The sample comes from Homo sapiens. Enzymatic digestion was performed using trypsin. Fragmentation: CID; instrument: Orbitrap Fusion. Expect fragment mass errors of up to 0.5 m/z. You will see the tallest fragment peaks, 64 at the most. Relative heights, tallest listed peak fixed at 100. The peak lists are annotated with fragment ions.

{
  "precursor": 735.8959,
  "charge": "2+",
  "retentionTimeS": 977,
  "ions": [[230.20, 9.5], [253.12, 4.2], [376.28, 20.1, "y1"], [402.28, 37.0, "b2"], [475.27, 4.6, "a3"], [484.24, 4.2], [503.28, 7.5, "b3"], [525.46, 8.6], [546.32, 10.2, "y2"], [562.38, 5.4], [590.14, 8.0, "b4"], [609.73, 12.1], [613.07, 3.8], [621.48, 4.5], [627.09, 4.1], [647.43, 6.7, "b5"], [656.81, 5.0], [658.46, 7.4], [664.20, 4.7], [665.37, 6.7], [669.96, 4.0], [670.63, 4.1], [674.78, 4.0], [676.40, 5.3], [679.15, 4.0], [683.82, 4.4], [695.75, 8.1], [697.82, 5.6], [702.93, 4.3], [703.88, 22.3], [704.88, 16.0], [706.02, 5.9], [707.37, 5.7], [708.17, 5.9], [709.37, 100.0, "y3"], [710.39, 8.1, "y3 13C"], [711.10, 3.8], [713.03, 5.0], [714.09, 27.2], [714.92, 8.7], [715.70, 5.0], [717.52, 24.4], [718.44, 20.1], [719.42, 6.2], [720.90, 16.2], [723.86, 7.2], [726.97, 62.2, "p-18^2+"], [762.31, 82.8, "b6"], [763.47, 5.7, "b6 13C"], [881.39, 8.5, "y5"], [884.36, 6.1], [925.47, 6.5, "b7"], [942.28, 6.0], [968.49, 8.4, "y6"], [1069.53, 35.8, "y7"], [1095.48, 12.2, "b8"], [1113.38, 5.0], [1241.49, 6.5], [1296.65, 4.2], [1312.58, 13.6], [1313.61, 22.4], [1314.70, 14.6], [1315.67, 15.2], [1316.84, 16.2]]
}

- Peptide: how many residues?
  The peptide is 9 residues long.

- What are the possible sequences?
  [TMT6plex]-GDTSGDYK[Acetyl]K[TMT6plex]
Estimated probability: 99%
Next best: nothing close

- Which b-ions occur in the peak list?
  b2, b3, b4, b5, b6, b7 and b8.

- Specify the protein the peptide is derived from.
  Annexin A5 (ANXA5, P08758), residues 302 to 310.

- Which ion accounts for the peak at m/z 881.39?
  That's y5 at m/z 881.39, in other words the last 5 residues (GDYKK), charge 1+.